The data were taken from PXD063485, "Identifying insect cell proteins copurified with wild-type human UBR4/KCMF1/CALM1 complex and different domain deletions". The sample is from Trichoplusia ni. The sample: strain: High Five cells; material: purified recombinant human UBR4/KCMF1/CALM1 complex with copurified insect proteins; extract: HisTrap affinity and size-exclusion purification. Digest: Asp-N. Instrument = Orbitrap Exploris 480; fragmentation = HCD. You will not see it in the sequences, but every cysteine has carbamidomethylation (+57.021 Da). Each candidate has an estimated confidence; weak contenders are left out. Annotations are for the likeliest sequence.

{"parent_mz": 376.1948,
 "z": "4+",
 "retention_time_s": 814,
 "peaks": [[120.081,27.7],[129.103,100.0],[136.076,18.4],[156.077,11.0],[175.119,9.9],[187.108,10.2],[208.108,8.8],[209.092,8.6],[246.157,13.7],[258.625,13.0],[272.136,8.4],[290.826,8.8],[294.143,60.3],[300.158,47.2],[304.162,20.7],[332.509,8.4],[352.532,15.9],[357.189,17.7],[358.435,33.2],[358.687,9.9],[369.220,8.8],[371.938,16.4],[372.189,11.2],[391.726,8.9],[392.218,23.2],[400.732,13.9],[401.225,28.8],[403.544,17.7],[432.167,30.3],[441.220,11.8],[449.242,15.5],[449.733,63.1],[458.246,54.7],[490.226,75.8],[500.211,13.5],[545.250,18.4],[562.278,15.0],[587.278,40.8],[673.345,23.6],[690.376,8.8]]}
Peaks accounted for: y2 +RA 246.157, y4 +DE 490.226, y5 +P 587.278, y5++ 294.143, b2 +DR 272.136, b3 +C 432.167, b4 +L 545.250, b5 +K 673.345, b6++ +K 401.225, b7++ +N 458.246, y3-H2O 357.189, b6-H2O++ 392.218, b7-H2O++ 449.242, b7-NH3++ 449.733, precursor-NH3++++ 371.938, precursor-NH3++++ isotope 372.189
Proposed sequence: DRCLKKNPDERA
Confidence: high
Other possibilities: n/a
Molecular formula: C60H104N22O21S | Calculated monoisotopic mass: 1500.7467 Da | Explained intensity: 53% | Bond coverage: 8 of 11 | From protein: mitogen-activated protein kinase kinase (LOC113503523, A0A7E5WKY4) | Residues: 347-358 | Stretches of unproven order: D1-R2, D9-E10, R11-A12